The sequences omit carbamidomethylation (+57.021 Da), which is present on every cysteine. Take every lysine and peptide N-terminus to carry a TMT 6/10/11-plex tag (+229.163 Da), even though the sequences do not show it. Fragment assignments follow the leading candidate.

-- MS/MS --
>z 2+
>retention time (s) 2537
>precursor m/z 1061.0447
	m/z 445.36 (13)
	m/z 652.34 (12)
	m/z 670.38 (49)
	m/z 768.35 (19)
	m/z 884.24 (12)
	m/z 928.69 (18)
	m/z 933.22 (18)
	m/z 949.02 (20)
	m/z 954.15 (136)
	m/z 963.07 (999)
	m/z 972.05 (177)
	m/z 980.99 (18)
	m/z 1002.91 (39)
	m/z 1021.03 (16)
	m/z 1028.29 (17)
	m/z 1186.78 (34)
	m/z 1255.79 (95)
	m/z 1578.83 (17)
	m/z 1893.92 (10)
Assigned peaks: y4 (768.35); b4 (928.69); b6 +EE (1186.78); b9 +S(+79.97)PQ (1578.83); y2-H3PO4 (445.36); y4-H3PO4 (670.38); b7-H3PO4 (1255.79)
Interpretation: IEVKEES(+79.97)PQS(+79.97)K
Assignment confidence: fairly confident, 90%
Lower-ranked matches: none in contention
Formula: C78[13C]12H154N17[15N]3O33P2; Calculated mass: 2120.0776 Da; Bond coverage: 4 of 10; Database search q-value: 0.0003

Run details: Source species: Homo sapiens. Experimental condition: strain: HEK293T; material: cells; extract: phosphopeptide enrichment (Fe-NTA); fraction: 5. The peptides result from digestion with trypsin. Acquisition: CID on Orbitrap Fusion Lumos. The fragment scans are low resolution (about ±0.5 m/z).